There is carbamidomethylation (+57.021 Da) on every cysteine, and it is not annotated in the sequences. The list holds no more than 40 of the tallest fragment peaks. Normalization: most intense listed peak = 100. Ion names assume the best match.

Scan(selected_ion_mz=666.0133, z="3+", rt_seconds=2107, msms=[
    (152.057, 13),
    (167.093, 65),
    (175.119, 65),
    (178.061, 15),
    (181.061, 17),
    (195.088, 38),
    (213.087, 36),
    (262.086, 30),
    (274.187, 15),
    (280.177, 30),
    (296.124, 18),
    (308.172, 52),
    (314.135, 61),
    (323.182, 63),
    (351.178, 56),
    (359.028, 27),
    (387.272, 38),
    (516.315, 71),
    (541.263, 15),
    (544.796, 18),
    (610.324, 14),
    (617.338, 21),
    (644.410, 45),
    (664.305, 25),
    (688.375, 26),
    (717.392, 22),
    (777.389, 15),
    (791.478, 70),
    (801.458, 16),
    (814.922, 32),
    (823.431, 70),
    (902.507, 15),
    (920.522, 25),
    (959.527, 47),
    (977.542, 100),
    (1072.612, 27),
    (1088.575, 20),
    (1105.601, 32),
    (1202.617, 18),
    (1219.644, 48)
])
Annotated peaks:
* 167.09 = internal-GH-CO
* 175.12 = y_1
* 195.09 = internal-GH
* 213.09 = internal-PD
* 274.19 = y_2
* 296.12 = internal-PDT-H2O
* 314.14 = internal-PDT
* 323.18 = a_3
* 351.18 = b_3
* 387.27 = y_3
* 516.32 = y_4
* 541.26 = internal-PDTLN
* 544.80 = y_9-NH3++
* 610.32 = y_10++
* 644.41 = y_5
* 664.31 = b_6
* 717.39 = y_12++
* 777.39 = b_7
* 791.48 = y_6
* 814.92 = y_14-NH3++
* 823.43 = y_14++
* 902.51 = y_7-H2O
* 920.52 = y_7
* 959.53 = y_8-H2O
* 977.54 = y_8
* 1088.58 = y_9-NH3
* 1105.60 = y_9
* 1202.62 = y_10-NH3
* 1219.64 = y_10
Top candidate: (carb)-LGHPDTLNQGEFKELVR
Confidence in the match: secure
Modifications: carbamylation on the N-terminus; Chemical formula: C87H138N26O28; Calculated mass: 1995.0174 Da; Matched intensity: 81%; Taxon: Homo sapiens; Observed mass: 1995.018 Da

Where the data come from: Derived from Homo sapiens. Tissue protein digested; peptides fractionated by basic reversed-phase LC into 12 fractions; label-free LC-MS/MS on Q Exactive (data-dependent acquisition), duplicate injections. Sample details: material: lung tissue; clinical group: lung squamous cell carcinoma tumor; method: label-free LC-MS/MS, Q Exactive, basic reversed-phase fractionation; fraction: bRPLC fraction 05. Peptides were produced with trypsin as the protease. Fragmentation type: HCD.